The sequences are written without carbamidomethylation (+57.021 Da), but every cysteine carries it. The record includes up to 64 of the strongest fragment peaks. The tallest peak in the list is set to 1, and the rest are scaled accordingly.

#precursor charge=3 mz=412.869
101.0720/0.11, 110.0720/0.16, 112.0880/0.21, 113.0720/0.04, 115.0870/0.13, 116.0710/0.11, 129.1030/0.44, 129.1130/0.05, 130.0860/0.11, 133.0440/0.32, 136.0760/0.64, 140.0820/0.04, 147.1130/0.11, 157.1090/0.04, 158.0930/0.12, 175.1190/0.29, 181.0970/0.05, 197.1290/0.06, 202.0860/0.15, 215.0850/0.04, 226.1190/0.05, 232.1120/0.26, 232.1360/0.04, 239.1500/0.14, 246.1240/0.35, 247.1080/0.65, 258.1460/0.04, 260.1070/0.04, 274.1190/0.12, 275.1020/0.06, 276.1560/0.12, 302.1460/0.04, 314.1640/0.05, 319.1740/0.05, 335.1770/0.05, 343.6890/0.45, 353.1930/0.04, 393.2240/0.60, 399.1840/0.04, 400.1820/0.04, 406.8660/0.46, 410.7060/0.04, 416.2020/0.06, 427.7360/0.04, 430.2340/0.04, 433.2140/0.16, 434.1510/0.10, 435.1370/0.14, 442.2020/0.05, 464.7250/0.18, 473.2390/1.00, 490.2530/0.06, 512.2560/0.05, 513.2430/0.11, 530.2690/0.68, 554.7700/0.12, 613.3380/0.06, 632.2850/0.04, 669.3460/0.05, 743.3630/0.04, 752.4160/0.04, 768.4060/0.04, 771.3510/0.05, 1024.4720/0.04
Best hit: QYCVRPNSGR [high, 99%]
Mods: only the fixed ones | Source protein: MSP domain-containing protein (NCU08956, Q1K6L0) | Precursor neutral mass: 1235.585 Da | Stretches of unproven order: S8-G9
Ion assignments:
101.07,a1
112.09,R-NH3 immonium
129.11,R immonium
133.04,C(cam) immonium
136.08,Y immonium
157.11,y1-H2O
158.09,y1-NH3
175.12,y1
232.11,internal CV-CO
260.11,internal CV
274.12,b2-H2O
275.10,b2-NH3
302.15,y3-NH3
319.17,y3
335.18,y6-NH3²⁺
343.69,y6²⁺
393.22,y7²⁺
406.87,precursor-H2O³⁺
433.21,y4
434.15,b3-H2O
435.14,b3-NH3
464.73,y8-NH3²⁺
473.24,y8²⁺
512.26,y5-H2O
513.24,y5-NH3
530.27,y5
554.77,y9²⁺
669.35,y6-NH3
768.41,y7-NH3

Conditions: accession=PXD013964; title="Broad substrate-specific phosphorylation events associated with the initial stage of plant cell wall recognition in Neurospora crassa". The sample was prepared from Neurospora crassa. The sample: strain: FGSC 2489; genotype: wild type; medium: Vogel's salts, pre-grown on 2% sucrose; treatment: cellobiose; dose: 0.5%; time: 2 minute. Protease used: trypsin. For these measurements the instrument was Q Exactive.